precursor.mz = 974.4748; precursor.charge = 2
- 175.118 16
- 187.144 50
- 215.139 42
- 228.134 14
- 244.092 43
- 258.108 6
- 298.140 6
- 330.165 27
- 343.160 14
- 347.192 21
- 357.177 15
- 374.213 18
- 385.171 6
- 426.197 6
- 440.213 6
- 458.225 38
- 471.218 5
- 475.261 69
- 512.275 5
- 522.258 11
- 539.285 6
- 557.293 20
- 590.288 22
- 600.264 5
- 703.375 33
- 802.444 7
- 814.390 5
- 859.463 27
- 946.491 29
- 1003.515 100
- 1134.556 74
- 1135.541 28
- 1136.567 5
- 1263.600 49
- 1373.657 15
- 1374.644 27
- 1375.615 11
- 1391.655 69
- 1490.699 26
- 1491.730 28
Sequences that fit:
1. TLDQVQEMGSGVLDTAQR - 99%
Mods: none
Molecular formula: C79H134N24O31S
Share of listed intensity explained: 81%
Protein's organism: Glycine max
What each peak is:
y1 175.118
y3 374.213
y4 475.261
y5 590.288
y6 703.375
y7 802.444
y8 859.463
y9 946.491
y10 1003.515
y11 1134.556
y12 1263.600
y13 1391.655
b2 215.139
b3 330.165
b4 458.225
b5 557.293
b7 814.390
y13-18 1373.657
b4-18 440.213
b5-18 539.285
a2 187.144
internal QV 228.134
internal DQ 244.092
internal QE 258.108
internal DQV 343.160
internal LDQ 357.177
internal DQVQ 471.218

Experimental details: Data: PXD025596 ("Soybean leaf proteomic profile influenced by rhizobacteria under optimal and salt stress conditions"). Species: Glycine max. Conditions of this sample: material: leaf; setting: growth chamber, vermiculite; time: 28 days after planting. The peptides result from digestion with trypsin. Recorded on Q Exactive HF.